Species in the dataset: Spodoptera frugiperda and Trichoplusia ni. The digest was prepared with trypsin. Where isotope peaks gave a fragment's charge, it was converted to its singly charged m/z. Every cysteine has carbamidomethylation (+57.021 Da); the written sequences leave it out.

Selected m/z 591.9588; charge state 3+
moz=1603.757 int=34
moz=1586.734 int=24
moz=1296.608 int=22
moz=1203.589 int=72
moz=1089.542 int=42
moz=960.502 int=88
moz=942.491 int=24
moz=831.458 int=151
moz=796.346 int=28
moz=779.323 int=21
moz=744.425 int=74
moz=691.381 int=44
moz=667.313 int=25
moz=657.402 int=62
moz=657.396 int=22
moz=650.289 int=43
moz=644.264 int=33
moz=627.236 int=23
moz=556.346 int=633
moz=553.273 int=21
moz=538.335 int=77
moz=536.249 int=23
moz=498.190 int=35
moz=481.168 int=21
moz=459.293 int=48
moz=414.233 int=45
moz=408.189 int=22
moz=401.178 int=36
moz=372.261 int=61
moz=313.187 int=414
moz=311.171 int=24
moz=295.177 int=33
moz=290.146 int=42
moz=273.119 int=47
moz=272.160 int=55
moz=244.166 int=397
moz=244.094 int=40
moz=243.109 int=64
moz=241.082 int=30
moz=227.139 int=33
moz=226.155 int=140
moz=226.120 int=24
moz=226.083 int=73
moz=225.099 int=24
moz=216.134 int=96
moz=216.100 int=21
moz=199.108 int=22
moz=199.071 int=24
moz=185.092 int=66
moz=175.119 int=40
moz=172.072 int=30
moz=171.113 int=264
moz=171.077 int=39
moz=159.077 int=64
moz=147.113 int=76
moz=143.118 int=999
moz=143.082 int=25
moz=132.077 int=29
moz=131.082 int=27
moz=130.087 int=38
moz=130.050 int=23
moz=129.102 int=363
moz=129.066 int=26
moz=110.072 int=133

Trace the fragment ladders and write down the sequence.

The precursor appears at m/z 591.9588 with charge 3+; its neutral mass is 1772.855 Da.

y-ion series, C-terminus onward, starting at 19.018 (water plus a proton):
y1 147.113: +128.095 = K
y2 244.166: +97.053 = P
y3 372.261: +128.095 = K
y4 459.293: +87.032 = S
y5 556.346: +97.053 = P
y6 657.396: +101.050 = T
y7 744.425: +87.029 = S
y8 831.458: +87.033 = S
y9 960.502: +129.044 = E
y10 1089.542: +129.040 = E
y11 1203.589: +114.047 = N
y? 1603.757: +400.168 = a gap of unknown composition
From the last y ion to the intact peptide (MH+): 170.10 = maybe A + V, or G + L/I; order not shown

b ladder, read from the N-terminal end, beginning with a proton (1.007):
b2 171.113: +170.106 = maybe A + V, or G + L/I; order not shown
b3 272.160: +101.047 = T

b 272.160 plus y 1203.589 differs from the neutral mass plus two protons by 299.12 = a gap of unknown composition

The steps fix (170.106 Da)T(299.12 Da)NEESSTPSKPK, where a mass stands for residues that they leave open.

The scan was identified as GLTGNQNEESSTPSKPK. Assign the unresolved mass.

GL accounts for the 170.106 gap (calc. 170.106).
GNQ accounts for the 299.12 gap (calc. 299.123).
The peptide's calculated mass is 1772.854 Da.

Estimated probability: 0.99
Matched peaks:
129.102	y1-H2O
130.087	y1-NH3
131.082	internal-TG-CO
143.118	a2
147.113	y1
159.077	internal-TG
171.113	b2
172.072	internal-GN
185.092	internal-PS
199.108	internal-TP
216.100	internal-NE-CO
216.134	internal-SK
226.083	internal-NE-H2O
226.155	y2-H2O
227.139	y2-NH3
243.109	internal-NQ
244.094	internal-NE
244.166	y2
272.160	b3
273.119	internal-TGN
295.177	internal-PSK-H2O
311.171	b4-H2O
313.187	internal-PSK
372.261	y3
401.178	internal-TGNQ
414.233	internal-TPSK
459.293	y4
538.335	y5-H2O
553.273	b6-H2O
556.346	y5
657.396	y6
667.313	b7-H2O
744.425	y7
831.458	y8
942.491	y9-H2O
960.502	y9
1089.542	y10
1203.589	y11
1586.734	y15-NH3
1603.757	y15